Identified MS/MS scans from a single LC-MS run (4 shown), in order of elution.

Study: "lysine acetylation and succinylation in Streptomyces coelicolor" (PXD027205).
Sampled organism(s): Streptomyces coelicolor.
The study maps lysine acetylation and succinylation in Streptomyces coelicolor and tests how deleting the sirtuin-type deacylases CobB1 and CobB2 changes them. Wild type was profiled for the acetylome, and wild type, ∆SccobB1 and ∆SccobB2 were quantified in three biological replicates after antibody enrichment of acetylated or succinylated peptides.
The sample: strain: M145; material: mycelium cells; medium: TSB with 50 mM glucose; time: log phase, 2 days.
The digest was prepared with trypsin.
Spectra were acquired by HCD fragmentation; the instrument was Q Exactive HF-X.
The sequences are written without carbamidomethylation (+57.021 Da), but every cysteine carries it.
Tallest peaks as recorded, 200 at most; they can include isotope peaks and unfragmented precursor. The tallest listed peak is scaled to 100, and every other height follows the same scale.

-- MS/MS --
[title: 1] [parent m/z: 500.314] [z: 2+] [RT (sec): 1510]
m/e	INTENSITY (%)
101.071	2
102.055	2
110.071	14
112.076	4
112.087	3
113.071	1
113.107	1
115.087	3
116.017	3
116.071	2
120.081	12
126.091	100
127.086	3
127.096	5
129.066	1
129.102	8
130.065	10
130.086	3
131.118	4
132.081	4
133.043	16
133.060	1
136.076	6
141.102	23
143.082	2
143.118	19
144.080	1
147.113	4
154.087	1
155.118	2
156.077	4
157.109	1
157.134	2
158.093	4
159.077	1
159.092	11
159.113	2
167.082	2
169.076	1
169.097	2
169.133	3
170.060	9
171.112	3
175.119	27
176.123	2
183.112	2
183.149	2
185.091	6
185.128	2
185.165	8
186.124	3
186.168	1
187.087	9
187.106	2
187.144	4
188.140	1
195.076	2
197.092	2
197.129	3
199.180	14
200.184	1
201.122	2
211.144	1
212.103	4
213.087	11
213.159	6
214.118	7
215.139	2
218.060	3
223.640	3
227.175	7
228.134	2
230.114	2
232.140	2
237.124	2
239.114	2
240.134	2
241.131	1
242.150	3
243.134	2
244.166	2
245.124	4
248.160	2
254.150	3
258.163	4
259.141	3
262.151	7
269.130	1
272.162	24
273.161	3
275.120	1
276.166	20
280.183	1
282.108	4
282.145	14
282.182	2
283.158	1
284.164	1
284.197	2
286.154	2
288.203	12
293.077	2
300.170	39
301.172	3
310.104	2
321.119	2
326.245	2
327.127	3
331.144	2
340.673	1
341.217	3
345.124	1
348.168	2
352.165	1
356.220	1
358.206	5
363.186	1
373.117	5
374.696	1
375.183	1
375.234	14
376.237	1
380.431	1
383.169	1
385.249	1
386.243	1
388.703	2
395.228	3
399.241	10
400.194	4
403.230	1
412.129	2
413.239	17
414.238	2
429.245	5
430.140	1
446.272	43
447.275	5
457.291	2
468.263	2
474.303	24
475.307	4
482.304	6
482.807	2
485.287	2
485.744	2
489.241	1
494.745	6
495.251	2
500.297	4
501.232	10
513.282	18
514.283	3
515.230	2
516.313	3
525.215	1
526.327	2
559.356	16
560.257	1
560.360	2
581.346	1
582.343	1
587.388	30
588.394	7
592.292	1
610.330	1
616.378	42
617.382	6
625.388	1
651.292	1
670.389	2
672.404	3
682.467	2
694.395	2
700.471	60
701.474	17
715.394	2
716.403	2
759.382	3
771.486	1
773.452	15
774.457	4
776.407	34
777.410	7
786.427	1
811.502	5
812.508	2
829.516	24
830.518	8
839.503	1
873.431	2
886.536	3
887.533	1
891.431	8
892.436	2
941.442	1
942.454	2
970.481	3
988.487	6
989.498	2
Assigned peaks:
102.06 → imm E
112.09 → imm R-NH3
126.09 → imm K(ac)-NH3
127.10 → imm K(ac)-NH3 isotope
143.12 → a1+
157.11 → y1-H2O+
158.09 → y1-NH3+
175.12 → y1+
176.12 → y1+ isotope
245.12 → y2-NH3+
262.15 → y2+
272.16 → a2+
282.15 → b2-H2O+
326.25 → int(LLV)
356.22 → int(ELL)
358.21 → y3-NH3+
375.23 → y3+
376.24 → y3+ isotope
395.23 → b3-H2O+
413.24 → b3+
474.30 → y4+
475.31 → y4+ isotope
526.33 → b4+
587.39 → y5+
588.39 → y5+ isotope
625.39 → b5+
682.47 → y6-H2O+
700.47 → y6+
701.47 → y6+ isotope
811.50 → y7-H2O+
812.51 → y7-H2O+ isotope
829.52 → y7+
830.52 → y7+ isotope
Putative peptide: K[Acetyl]ELLVLSR
Chance of being right: 99%
Modified residues: acetylation on K1 | Elemental formula: C45H82N12O13 | Monoisotopic mass: 998.6124 Da | Order not shown by the fragments: none

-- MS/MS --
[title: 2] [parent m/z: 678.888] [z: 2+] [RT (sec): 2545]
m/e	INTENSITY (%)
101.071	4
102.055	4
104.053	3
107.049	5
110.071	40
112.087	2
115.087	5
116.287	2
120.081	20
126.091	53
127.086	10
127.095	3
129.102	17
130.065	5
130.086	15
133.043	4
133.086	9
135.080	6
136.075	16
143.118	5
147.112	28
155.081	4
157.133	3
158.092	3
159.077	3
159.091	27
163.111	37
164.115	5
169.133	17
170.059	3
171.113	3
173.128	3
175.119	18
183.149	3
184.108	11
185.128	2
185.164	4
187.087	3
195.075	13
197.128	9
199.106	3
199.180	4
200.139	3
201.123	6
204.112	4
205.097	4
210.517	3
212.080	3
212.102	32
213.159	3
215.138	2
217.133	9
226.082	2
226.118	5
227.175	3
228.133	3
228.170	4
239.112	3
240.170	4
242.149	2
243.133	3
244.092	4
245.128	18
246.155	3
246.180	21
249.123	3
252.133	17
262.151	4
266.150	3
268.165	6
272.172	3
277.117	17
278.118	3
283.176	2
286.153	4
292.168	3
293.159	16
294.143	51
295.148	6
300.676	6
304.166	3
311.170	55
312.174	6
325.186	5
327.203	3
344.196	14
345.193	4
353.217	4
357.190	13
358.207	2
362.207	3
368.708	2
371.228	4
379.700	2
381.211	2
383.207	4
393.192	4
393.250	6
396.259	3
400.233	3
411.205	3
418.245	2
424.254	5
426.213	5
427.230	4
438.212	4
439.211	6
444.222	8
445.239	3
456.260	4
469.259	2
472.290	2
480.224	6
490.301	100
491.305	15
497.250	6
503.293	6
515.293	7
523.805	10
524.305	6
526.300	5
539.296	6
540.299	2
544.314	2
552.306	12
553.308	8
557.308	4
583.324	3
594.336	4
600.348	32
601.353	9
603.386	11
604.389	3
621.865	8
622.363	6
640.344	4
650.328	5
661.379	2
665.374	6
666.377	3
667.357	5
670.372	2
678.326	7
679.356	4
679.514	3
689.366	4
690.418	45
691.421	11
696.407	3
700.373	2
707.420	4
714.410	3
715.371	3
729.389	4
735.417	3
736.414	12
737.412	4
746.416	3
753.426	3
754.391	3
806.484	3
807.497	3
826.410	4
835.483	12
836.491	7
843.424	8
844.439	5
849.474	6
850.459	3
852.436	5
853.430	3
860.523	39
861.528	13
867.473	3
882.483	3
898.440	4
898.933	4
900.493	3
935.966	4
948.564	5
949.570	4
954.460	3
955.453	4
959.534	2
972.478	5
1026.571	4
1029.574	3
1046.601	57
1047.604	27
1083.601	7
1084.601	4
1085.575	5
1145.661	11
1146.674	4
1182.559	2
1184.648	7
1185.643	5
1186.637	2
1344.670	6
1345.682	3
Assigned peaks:
120.08 → imm F
126.09 → imm K(ac)-NH3
127.10 → imm K(ac)-NH3 isotope
129.10 → y1-H2O+
130.09 → y1-NH3+
143.12 → imm K(ac)
147.11 → y1+
159.09 → imm W
169.13 → int(PV-CO)
173.13 → int(SL-CO)
184.11 → a2+
195.08 → b2-NH3+
197.13 → int(PV)
201.12 → int(SL)
212.10 → b2+
217.13 → int(PF-CO)
228.17 → y2-H2O+
245.13 → int(PF)
246.18 → y2+
283.18 → a3+
286.15 → int(VW)
293.16 → b3-H2O+
294.14 → b3-NH3+
295.15 → b3-NH3+ isotope
311.17 → b3+
312.17 → b3+ isotope
344.20 → int(PFV)
353.22 → int(K[Acetyl]SL-H2O)
357.19 → int(WK[Acetyl])
371.23 → int(K[Acetyl]SL)
383.21 → int(PVW)
393.25 → y3+
426.21 → int(WK[Acetyl]S-H2O)
444.22 → int(WK[Acetyl]S)
456.26 → int(VWK[Acetyl])
469.26 → a4+
472.29 → y4-H2O+
480.22 → b4-NH3+
490.30 → y4+
491.31 → y4+ isotope
497.25 → b4+
515.29 → y8-NH3++
523.81 → y8++
524.31 → y8++ isotope
553.31 → int(PVWK[Acetyl])
557.31 → int(WK[Acetyl]SL)
603.39 → y5+
604.39 → y5+ isotope
621.87 → y10++
622.36 → y10++ isotope
640.34 → int(PVWK[Acetyl]S)
650.33 → b5-NH3+
667.36 → b5+
670.37 → p-NH3++
690.42 → y6+
691.42 → y6+ isotope
753.43 → int(PVWK[Acetyl]SL)
754.39 → b6+
860.52 → y7+
861.53 → y7+ isotope
867.47 → b7+
1029.57 → y8-NH3+
1046.60 → y8+
1047.60 → y8+ isotope
1145.66 → y9+
1146.67 → y9+ isotope
Putative peptide: NPVWK[Acetyl]SLPFVK
Chance of being right: 99%
Modified residues: acetylation on K5 | Elemental formula: C67H101N15O15 | Monoisotopic mass: 1355.7602 Da | Order not shown by the fragments: none

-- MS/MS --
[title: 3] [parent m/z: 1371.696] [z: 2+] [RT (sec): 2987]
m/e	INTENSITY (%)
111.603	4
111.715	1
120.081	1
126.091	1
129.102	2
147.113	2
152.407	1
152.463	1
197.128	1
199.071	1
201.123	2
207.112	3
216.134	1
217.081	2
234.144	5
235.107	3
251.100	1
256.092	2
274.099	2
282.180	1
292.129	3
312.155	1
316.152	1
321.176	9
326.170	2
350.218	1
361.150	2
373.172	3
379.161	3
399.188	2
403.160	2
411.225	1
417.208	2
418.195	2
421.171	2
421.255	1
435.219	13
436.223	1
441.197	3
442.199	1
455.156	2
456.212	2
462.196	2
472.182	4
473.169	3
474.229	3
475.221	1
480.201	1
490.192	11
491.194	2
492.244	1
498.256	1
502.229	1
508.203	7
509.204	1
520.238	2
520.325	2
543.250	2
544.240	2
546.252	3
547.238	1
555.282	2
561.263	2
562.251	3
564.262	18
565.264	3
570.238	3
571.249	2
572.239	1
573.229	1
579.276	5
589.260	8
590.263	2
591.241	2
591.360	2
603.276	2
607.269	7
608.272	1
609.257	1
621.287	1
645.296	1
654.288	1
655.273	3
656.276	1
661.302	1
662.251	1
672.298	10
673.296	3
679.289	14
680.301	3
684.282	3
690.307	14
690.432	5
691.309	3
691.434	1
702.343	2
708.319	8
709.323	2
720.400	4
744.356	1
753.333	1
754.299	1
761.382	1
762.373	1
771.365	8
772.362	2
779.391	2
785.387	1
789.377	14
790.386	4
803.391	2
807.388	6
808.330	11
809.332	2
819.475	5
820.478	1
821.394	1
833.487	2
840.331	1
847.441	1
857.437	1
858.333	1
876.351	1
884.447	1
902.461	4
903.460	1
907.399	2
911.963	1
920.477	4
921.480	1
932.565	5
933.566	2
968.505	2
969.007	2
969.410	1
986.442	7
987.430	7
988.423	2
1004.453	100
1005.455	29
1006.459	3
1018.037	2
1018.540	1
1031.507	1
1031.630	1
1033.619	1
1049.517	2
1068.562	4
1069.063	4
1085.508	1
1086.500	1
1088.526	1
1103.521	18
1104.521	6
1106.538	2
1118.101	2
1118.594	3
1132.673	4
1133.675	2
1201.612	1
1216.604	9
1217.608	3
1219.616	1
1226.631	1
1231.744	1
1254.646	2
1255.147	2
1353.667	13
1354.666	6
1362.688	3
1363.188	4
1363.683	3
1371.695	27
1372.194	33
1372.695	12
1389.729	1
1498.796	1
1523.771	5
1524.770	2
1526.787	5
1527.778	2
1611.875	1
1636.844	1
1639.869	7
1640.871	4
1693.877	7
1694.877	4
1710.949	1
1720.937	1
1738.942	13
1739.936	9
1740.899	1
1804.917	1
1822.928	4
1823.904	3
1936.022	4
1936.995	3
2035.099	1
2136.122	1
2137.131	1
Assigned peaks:
120.08 → imm F
126.09 → imm K(ac)-NH3
129.10 → y1-H2O+
147.11 → y1+
197.13 → int(VP)
199.07 → int(SE-H2O)
201.12 → int(VT)
207.11 → a2+
216.13 → y2-H2O+
217.08 → int(SE)
234.14 → y2+
235.11 → b2+
292.13 → b3+
316.15 → int(SEV)
321.18 → y3+
326.17 → int(PVE)
350.22 → int(HLV)
361.15 → b4-H2O+
373.17 → int(GSEV)
379.16 → b4+
417.21 → y4-H2O+
418.20 → y4-NH3+
421.17 → int(FGSE)
421.26 → int(LK[Acetyl]H)
435.22 → y4+
436.22 → y4+ isotope
441.20 → int(PVED)
442.20 → int(PVED) isotope
490.19 → b5-H2O+
491.19 → b5-H2O+ isotope
508.20 → b5+
509.20 → b5+ isotope
520.33 → int(K[Acetyl]HLV)
546.25 → y5-H2O+
547.24 → y5-NH3+
564.26 → y5+
565.26 → y5+ isotope
570.24 → int(PVEDE)
579.28 → a6+
589.26 → b6-H2O+
590.26 → b6-H2O+ isotope
607.27 → b6+
608.27 → b6+ isotope
679.29 → y6+
684.28 → int(PVEDEN)
690.31 → b7-H2O+
691.31 → b7-H2O+ isotope
708.32 → b7+
709.32 → b7+ isotope
779.39 → a8+
789.38 → b8-H2O+
790.39 → b8-H2O+ isotope
807.39 → b8+
808.33 → y7+
809.33 → y7+ isotope
847.44 → y15++
902.46 → b9-H2O+
903.46 → b9-H2O+ isotope
907.40 → y8+
911.96 → y16++
920.48 → b9+
921.48 → b9+ isotope
968.51 → y17++
969.01 → y17++ isotope
986.44 → y9-H2O+
987.43 → y9-NH3+
1004.45 → y9+
1005.46 → y9+ isotope
1006.46 → y9+ 2nd isotope
1018.04 → y18++
1018.54 → y18++ isotope
1031.51 → b10-H2O+
1049.52 → b10+
1068.56 → y19++
1069.06 → y19++ isotope
1085.51 → y10-H2O+
1086.50 → y10-NH3+
1088.53 → b11-H2O+
1103.52 → y10+
1104.52 → y10+ isotope
1106.54 → b11+
1118.10 → y20++
1118.59 → y20++ isotope
1201.61 → b12-H2O+
1216.60 → y11+
1217.61 → y11+ isotope
1219.62 → b12+
1254.65 → y23++
1255.15 → y23++ isotope
1353.67 → y12+
1354.67 → y12+ isotope
1362.69 → p-H2O++
1363.19 → p-H2O++ isotope
1363.68 → p-H2O++ 2nd isotope
1371.70 → p++
1372.19 → p++ isotope
1372.70 → p++ 2nd isotope
1389.73 → b13+
1498.80 → a14+
1523.77 → y13+
1524.77 → y13+ isotope
1526.79 → b14+
1527.78 → b14+ isotope
1611.88 → a15+
1636.84 → y14+
1639.87 → b15+
1640.87 → b15+ isotope
1693.88 → y15+
1694.88 → y15+ isotope
1710.95 → a16+
1720.94 → b16-H2O+
1738.94 → b16+
1739.94 → b16+ isotope
1804.92 → y16-H2O+
1822.93 → y16+
2136.12 → y19+
2137.13 → y19+ isotope
Putative peptide: SFGSEVTVIEGLK[Acetyl]HLVPVEDENSSK
Chance of being right: 99%
Modified residues: acetylation on K13 | Elemental formula: C120H192N30O43 | Monoisotopic mass: 2741.3760 Da | Order not shown by the fragments: S1-F2

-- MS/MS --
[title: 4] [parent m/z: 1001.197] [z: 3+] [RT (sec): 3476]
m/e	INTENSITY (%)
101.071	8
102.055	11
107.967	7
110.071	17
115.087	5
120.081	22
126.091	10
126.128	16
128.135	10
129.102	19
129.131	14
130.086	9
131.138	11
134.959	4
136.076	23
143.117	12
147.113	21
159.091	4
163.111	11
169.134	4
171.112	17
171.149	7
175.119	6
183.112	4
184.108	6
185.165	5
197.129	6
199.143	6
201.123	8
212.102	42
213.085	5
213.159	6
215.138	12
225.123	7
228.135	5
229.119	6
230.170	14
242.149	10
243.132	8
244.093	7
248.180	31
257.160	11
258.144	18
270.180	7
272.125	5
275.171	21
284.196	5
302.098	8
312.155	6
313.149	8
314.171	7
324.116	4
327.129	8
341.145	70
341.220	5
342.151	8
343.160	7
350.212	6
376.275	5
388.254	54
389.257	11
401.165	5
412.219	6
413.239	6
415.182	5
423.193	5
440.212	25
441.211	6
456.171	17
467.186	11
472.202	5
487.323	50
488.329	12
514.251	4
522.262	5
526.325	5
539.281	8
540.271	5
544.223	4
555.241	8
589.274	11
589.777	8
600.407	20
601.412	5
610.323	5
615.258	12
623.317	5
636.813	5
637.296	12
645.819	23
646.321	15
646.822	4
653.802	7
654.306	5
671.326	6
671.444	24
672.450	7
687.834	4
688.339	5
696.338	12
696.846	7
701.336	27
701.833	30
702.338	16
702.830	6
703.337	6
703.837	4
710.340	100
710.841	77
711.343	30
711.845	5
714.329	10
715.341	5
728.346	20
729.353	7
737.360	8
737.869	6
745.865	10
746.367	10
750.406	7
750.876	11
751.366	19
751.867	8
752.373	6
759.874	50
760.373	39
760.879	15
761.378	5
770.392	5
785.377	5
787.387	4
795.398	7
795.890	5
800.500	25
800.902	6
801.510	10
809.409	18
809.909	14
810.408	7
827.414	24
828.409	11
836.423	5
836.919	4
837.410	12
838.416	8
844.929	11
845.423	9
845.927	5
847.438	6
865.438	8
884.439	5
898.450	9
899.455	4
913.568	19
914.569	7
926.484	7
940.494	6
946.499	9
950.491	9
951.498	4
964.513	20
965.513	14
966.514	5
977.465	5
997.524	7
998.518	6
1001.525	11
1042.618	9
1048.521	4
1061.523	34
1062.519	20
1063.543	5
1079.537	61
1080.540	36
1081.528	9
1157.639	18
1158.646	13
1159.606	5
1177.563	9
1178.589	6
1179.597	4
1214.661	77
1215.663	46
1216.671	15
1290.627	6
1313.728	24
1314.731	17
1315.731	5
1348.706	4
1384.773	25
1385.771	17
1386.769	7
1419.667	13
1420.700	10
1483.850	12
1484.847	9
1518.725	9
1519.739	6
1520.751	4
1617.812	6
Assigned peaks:
101.07 → imm Q
102.06 → a1+
110.07 → imm H
126.09 → imm K(ac)-NH3
129.10 → y1-H2O+
130.09 → y1-NH3+
143.12 → imm K(ac)
147.11 → y1+
171.11 → int(VA)
171.15 → int(VV-CO)
183.11 → int(LS-H2O)
184.11 → int(PN-CO)
185.17 → int(LV-CO)
199.14 → int(VV)
201.12 → int(LS)
212.10 → int(PN)
213.09 → int(DP)
213.16 → int(LV)
215.14 → a2+
225.12 → b2-H2O+
228.14 → int(AVG)
229.12 → int(EV)
242.15 → int(LQ)
243.13 → b2+
244.09 → int(NE)
257.16 → y2-H2O+
258.14 → y2-NH3+
270.18 → int(VVA)
272.13 → int(VGD)
275.17 → y2+
284.20 → int(IK[Acetyl])
302.10 → int(GDE)
312.16 → b3-H2O+
314.17 → int(IEA)
327.13 → int(DPN)
341.15 → int(PNE)
341.22 → int(VLQ)
342.15 → int(PNE) isotope
343.16 → int(NEV)
388.25 → y3+
389.26 → y3+ isotope
401.17 → int(VGDE)
413.24 → int(EALV)
415.18 → int(GDEI)
440.21 → int(PNEV)
441.21 → int(PNEV) isotope
456.17 → int(DPNE)
467.19 → int(HDVD)
487.32 → y4+
488.33 → y4+ isotope
522.26 → int(K[Acetyl]HDV)
539.28 → int(PNEVV)
540.27 → b9++
600.41 → y5+
601.41 → y5+ isotope
610.32 → int(PNEVVA)
636.81 → b11-H2O++
645.82 → b11++
646.32 → b11++ isotope
646.82 → b11++ 2nd isotope
671.44 → y6+
672.45 → y6+ isotope
701.34 → b12-H2O++
701.83 → b12-NH3++
702.34 → b12-NH3++ isotope
710.34 → b12++
710.84 → b12++ isotope
711.34 → b12++ 2nd isotope
711.85 → b12++ 3rd isotope
750.41 → b6+
750.88 → b13-H2O++
751.37 → b13-NH3++
751.87 → b13-NH3++ isotope
752.37 → b13-NH3++ 2nd isotope
759.87 → b13++
760.37 → b13++ isotope
760.88 → b13++ 2nd isotope
761.38 → b13++ 3rd isotope
800.90 → b14-NH3++
809.41 → b14++
809.91 → b14++ isotope
810.41 → b14++ 2nd isotope
836.42 → b15-NH3++
836.92 → b15-NH3++ isotope
844.93 → b15++
847.44 → b7-H2O+
865.44 → b7+
913.57 → y8+
914.57 → y8+ isotope
946.50 → b8-H2O+
964.51 → b8+
965.51 → b8+ isotope
966.51 → b8+ 2nd isotope
1042.62 → y9+
1061.52 → b9-H2O+
1062.52 → b9-H2O+ isotope
1079.54 → b9+
1080.54 → b9+ isotope
1157.64 → y10+
1158.65 → y10+ isotope
1214.66 → y11+
1215.66 → y11+ isotope
1216.67 → y11+ 2nd isotope
1290.63 → b11+
1313.73 → y12+
1314.73 → y12+ isotope
1315.73 → y12+ 2nd isotope
1384.77 → y13+
1385.77 → y13+ isotope
1386.77 → y13+ 2nd isotope
1419.67 → b12+
1483.85 → y14+
1484.85 → y14+ isotope
1518.73 → b13+
1519.74 → b13+ isotope
1520.75 → b13+ 2nd isotope
1617.81 → b14+
Putative peptide: ELSIK[Acetyl]HDVDPNEVVAVGDEIEALVLQK
Chance of being right: 99%
Modified residues: acetylation on K5 | Elemental formula: C132H217N33O46 | Monoisotopic mass: 3000.5655 Da | Order not shown by the fragments: E1-L2, S3-H6, P10-N11, I20-E21